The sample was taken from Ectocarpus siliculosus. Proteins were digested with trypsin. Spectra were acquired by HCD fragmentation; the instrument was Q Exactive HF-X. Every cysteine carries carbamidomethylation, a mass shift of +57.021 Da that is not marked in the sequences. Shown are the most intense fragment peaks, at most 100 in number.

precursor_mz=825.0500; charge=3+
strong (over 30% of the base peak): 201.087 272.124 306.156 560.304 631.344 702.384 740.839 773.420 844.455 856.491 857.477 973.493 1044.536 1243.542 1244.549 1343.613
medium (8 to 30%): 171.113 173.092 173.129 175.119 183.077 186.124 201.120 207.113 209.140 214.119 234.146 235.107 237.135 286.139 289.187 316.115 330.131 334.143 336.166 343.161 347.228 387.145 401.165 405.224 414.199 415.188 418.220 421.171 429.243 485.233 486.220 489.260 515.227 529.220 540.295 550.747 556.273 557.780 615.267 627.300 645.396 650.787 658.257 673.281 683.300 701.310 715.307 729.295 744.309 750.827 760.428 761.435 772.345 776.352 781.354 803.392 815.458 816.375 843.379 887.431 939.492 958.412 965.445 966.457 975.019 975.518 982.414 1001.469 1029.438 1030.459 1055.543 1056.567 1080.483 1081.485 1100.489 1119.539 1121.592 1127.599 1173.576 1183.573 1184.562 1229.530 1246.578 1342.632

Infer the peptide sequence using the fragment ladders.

Precursor (3+) at m/z 825.0500: neutral mass 2472.128 Da.

Start at 19.018 (water plus a proton) and follow the y series from the C-terminus:
y? 289.187: +270.169 = a stretch of undetermined residues
y? 489.260: +200.073 = a gap consistent with A + E
y? 560.304: +71.044 = A
y? 631.344: +71.040 = A
y? 702.384: +71.040 = A
y? 773.420: +71.036 = A
y? 844.455: +71.035 = A
y? 973.493: +129.038 = E
y? 1044.536: +71.043 = A
y? 1173.576: +129.040 = E
From: last y ion; to: whole peptide (MH+); difference: 1299.56 = a stretch of undetermined residues

Stepping through the b ions from the N-terminus, beginning from a proton (1.007):
b2 171.113: +170.106 = a gap consistent with A + V, or G + L/I
b3 286.139: +115.026 = D
b4 415.188: +129.049 = E
b5 486.220: +71.032 = A
b? 701.310: +215.090 = a gap consistent with N + T, or Q + S
b? 772.345: +71.035 = A
b? 843.379: +71.034 = A
b? 958.412: +115.033 = D
b? 1029.438: +71.026 = A
b? 1100.489: +71.051 = A
b? 1229.530: +129.041 = E

b 1229.530 plus y 1173.576 differs from the neutral mass plus two protons by 71.04 = A

The steps fix {170.106}DEA{215.090}AADAAEAEAEAAAAA{200.073}{270.169}, where a mass stands for residues that they leave open.

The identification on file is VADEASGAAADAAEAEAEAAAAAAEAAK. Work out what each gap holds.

170.106 = VA (calculated 170.106)
215.090 = SGA (calculated 215.091)
200.073 = AE (calculated 200.080)
270.169 = AAK (calculated 270.169)
Calculated mass 2472.125 Da; observed 2472.128 Da.

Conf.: 99%
Fragment annotation: {"171.113": "b_2+", "201.120": "y_2-NH3+", "214.119": "AAA internal", "272.124": "AAE internal", "286.139": "b_3+", "289.187": "y_3+", "316.115": "ADE internal", "330.131": "EAE internal", "343.161": "AAEA internal", "401.165": "AEAE internal", "415.188": "b_4+", "486.220": "b_5+", "489.260": "y_5+", "560.304": "y_6+", "631.344": "y_7+", "683.300": "b_8-H2O+", "701.310": "b_8+", "702.384": "y_8+", "772.345": "b_9+", "773.420": "y_9+", "843.379": "b_10+", "844.455": "y_10+", "958.412": "b_11+", "973.493": "y_11+", "1029.438": "b_12+", "1044.536": "y_12+", "1100.489": "b_13+", "1173.576": "y_13+", "1229.530": "b_14+"}